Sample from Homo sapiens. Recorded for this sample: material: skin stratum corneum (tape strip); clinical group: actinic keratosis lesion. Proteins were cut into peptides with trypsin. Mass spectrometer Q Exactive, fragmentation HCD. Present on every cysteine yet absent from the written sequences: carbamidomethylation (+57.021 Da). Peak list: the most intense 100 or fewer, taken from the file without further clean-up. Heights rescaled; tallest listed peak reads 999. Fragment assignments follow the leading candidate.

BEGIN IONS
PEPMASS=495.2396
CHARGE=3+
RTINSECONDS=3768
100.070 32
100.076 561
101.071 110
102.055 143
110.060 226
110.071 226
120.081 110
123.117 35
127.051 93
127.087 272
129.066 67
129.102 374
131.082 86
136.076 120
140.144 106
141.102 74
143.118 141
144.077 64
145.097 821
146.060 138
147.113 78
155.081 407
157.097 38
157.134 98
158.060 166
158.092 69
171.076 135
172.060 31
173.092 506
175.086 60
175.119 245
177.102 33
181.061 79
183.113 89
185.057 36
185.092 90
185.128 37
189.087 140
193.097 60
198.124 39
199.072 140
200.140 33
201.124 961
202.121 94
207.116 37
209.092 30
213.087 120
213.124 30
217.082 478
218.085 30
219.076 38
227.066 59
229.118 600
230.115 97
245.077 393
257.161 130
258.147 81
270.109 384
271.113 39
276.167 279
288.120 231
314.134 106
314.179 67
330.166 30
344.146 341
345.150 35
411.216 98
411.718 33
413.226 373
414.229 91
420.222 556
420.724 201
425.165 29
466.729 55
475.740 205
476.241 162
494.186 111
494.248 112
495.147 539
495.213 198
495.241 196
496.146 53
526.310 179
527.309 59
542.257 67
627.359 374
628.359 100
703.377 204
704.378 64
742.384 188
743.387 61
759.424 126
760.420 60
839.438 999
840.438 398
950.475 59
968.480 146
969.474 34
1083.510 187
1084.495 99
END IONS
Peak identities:
102.055 imm(E)
110.071 imm(H)
145.097 a2
155.081 b2-H2O
158.092 y1-NH3
173.092 b2
175.119 y1
185.092 int. PD-CO
189.087 int. TD-CO
199.072 int. TD-H2O
201.124 int. DL-CO
207.116 y3++
213.087 int. PD
217.082 int. TD
218.085 int. TD M+1
227.066 int. DE-H2O
229.118 int. DL
245.077 int. DE
270.109 b3-H2O
271.113 b3-H2O M+1
276.167 y2
288.120 b3
314.134 int. PDT
314.179 y5++
330.166 int. TDL
344.146 int. DLD
345.150 int. DLD M+1
411.216 y7-H2O++
411.718 y7-H2O++ M+1
413.226 y3
414.229 y3 M+1
420.222 y7++
420.724 y7++ M+1
475.740 y8-H2O++
476.241 y8-H2O++ M+1
495.241 parent+++
526.310 y4
527.309 y4 M+1
542.257 y9++
627.359 y5
628.359 y5 M+1
742.384 y6
743.387 y6 M+1
839.438 y7
840.438 y7 M+1
950.475 y8-H2O
968.480 y8
1083.510 y9
Shortlist:
1. ATDLDEPDTLHTR (99%)
Modified residues: none
Mass error: +1.3 ppm
Bond coverage: 11 of 12
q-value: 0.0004
Protein's organism: Homo sapiens
Cleavage: one end was not made by the enzyme
Residues whose order the peaks leave open: A1-T2